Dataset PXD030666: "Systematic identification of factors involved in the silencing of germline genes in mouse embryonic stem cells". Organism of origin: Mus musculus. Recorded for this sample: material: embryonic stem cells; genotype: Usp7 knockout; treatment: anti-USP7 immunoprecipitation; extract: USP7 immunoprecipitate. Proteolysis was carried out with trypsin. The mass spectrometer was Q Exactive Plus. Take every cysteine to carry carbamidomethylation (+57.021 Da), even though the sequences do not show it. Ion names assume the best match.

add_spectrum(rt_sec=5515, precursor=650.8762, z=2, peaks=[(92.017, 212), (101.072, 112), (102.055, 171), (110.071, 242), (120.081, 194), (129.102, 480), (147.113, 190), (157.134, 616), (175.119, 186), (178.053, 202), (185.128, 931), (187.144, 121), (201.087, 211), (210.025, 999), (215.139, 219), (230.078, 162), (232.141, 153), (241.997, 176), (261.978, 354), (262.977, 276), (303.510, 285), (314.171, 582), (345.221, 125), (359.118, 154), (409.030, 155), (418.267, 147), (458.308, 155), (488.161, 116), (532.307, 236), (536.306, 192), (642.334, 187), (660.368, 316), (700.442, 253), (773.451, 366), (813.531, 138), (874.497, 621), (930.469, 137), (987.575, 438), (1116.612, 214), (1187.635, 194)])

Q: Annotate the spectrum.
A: Q immonium 101.07, E immonium 102.06, y_1-H2O 129.10, y_1 147.11, a_2 157.13, b_2 185.13, int LT-CO 187.14, int AE 201.09, int LT 215.14, b_3 314.17, y_4 418.27, y_5 532.31, y_6 660.37, y_7 773.45, y_8 874.50, y_9 987.58, y_10 1116.61

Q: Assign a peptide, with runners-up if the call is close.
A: IAELTLQNSAIK (very strong)

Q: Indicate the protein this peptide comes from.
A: Spindle and centriole-associated protein 1 (Spice1, Q8C804), residues 676 to 687.